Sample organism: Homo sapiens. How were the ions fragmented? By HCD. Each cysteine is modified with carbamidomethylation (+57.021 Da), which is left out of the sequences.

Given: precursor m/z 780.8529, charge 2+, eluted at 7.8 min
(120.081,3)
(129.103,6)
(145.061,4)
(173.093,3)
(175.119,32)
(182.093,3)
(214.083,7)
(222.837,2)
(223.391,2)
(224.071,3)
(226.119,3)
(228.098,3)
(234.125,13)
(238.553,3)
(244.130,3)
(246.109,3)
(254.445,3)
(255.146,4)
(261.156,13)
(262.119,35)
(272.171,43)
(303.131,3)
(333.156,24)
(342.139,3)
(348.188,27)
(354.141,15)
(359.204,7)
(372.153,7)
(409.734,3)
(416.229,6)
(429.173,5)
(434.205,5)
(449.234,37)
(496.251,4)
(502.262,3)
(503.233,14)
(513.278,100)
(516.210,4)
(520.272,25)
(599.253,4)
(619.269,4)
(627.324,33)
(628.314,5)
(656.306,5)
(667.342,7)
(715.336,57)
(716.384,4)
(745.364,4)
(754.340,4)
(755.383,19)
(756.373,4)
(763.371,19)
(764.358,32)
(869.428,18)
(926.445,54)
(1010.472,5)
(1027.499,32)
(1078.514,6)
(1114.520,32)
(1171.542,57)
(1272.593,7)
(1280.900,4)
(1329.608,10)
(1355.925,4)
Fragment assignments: 145.061 (b2) | 175.119 (y1) | 214.083 (b3-H2O) | 228.098 (int(SGT-H2O)) | 246.109 (int(SGT)) | 255.146 (y2-NH3) | 272.171 (y2) | 303.131 (int(SGTG)) | 359.204 (y3) | 372.153 (b5-H2O) | 416.229 (y4) | 429.173 (b6-H2O) | 496.251 (y5-NH3) | 513.278 (y5) | 516.210 (b7-H2O) | 627.324 (y6) | 656.306 (y14-H2O^2+) | 755.383 (y7) | 869.428 (y8) | 926.445 (y9) | 1010.472 (y10-NH3) | 1027.499 (y10) | 1114.520 (y11) | 1171.542 (y12) | 1272.593 (y13) | 1329.608 (y14)
Best candidate: GSSGTGSTGNQNPGSPR, probability 99%
Elemental formula: C59H97N23O27; Calculated mass: 1559.6924 Da; Precursor mass error: -0.8 ppm; Backbone bonds with an ion: 15 of 16; Neutral mass: 1559.691 Da